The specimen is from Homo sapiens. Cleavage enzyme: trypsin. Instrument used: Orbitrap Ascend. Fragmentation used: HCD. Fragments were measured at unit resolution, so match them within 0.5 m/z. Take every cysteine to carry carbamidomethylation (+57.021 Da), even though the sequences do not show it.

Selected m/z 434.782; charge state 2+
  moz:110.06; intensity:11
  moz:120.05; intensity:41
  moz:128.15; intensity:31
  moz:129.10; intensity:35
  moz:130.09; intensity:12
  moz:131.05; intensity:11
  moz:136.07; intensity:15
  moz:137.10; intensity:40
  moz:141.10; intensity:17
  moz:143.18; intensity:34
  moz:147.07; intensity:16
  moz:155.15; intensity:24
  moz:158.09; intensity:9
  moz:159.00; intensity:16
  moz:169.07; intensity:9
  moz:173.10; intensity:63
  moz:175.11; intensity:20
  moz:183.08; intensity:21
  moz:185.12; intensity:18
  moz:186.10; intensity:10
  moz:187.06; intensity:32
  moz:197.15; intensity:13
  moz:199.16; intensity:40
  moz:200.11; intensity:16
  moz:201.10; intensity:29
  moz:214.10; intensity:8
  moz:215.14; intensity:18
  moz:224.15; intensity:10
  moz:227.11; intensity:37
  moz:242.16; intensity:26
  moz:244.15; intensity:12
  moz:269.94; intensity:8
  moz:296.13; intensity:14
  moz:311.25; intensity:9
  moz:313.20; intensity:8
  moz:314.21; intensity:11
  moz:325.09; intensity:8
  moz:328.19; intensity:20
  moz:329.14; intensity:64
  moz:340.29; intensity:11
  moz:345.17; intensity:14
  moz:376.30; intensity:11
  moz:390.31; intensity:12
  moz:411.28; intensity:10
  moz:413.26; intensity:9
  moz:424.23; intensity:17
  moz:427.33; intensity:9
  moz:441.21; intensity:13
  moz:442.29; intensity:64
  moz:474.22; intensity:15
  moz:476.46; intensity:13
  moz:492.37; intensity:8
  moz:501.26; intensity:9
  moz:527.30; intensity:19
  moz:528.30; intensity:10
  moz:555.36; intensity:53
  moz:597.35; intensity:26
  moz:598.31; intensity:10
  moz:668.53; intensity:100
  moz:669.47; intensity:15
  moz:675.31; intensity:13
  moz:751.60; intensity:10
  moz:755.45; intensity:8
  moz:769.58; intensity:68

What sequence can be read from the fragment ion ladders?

Precursor at m/z 434.782 and 2+, hence neutral mass 867.549 Da.

Take water plus a proton (19.018) as the start and read the y series from the C-terminus:
y? 155.15: +136.13 = a gap (residues unknown)
y? 242.16: +87.01 = S
y? 329.14: +86.98 = S
y? 442.29: +113.15 = L/I
y? 555.36: +113.07 = L/I
y? 668.53: +113.17 = L/I
y? 769.58: +101.05 = T
Remainder from the last y ion to MH+: 98.98 = V

b ladder from the N-terminus, baseline proton = 1.007:
b2 201.10: +200.09 = a mass that would fit A + E, or L/I + S, or T + V
b3 314.21: +113.11 = L/I
b4 427.33: +113.12 = L/I

So far the sequence reads VTLLLSS<136.13>, with masses in place of the unread parts. Each L may be isoleucine.

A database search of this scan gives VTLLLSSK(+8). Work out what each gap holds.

The gap of 136.13 is K(+8), calculated 136.109.
Whole peptide: calculated 867.552 Da, measured 867.549.

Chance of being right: 0.99
Assignments: 137.10 is y1-H2O | 155.15 is y1 | 173.10 is a2 | 183.08 is b2-H2O | 201.10 is b2 | 224.15 is y2-H2O | 242.16 is y2 | 296.13 is b3-H2O | 314.21 is b3 | 329.14 is y3 | 424.23 is y4-H2O | 427.33 is b4 | 442.29 is y4 | 555.36 is y5 | 668.53 is y6 | 669.47 is y6 iso1 | 769.58 is y7